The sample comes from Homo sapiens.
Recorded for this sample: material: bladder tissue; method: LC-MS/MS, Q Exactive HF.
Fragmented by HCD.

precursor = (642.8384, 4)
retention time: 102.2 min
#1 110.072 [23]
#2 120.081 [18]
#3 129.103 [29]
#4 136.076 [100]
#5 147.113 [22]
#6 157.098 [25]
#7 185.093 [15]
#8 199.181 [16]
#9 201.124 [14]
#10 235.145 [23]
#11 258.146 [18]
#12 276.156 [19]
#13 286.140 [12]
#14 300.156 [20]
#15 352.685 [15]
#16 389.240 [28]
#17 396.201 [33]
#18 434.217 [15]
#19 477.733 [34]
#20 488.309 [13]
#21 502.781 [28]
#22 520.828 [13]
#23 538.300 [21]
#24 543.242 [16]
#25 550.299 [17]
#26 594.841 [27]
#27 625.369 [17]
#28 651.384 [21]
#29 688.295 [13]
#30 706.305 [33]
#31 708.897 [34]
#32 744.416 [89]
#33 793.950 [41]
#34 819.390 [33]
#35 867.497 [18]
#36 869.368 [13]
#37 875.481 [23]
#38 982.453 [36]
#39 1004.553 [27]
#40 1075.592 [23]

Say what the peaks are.
147.113: y1 +K | 276.156: y2 +E | 389.240: y3 +L | 488.309: y4 +V | 625.369: y5 +H | 867.497: y7 +EI | 1004.553: y8 +H | 502.781: y8^2 | 1075.592: y9 +A | 538.300: y9^2 | 594.841: y10^2 +L | 651.384: y11^2 +I | 708.897: y12^2 +D | 744.416: y13^2 +A | 793.950: y14^2 +V | 875.481: y15^2 +Y | 185.093: b2 +SP | 543.242: b5 +DDK | 706.305: b6 +Y | 819.390: b7 +I | 982.453: b8 +Y | 129.103: y1-H2O | 258.146: y2-H2O | 688.295: b6-H2O | 157.098: a2 | 286.140: int. VAD | 300.156: int. ADI | 110.072: imm H | 136.076: imm Y

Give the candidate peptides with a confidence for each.
1) SPDDKYIYVADILAHEIHVLEK	99%

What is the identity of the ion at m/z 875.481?
The identity of the m/z 875.481 peak is y15^2: the last 15 residues (YVADILAHEIHVLEK), charge 2+.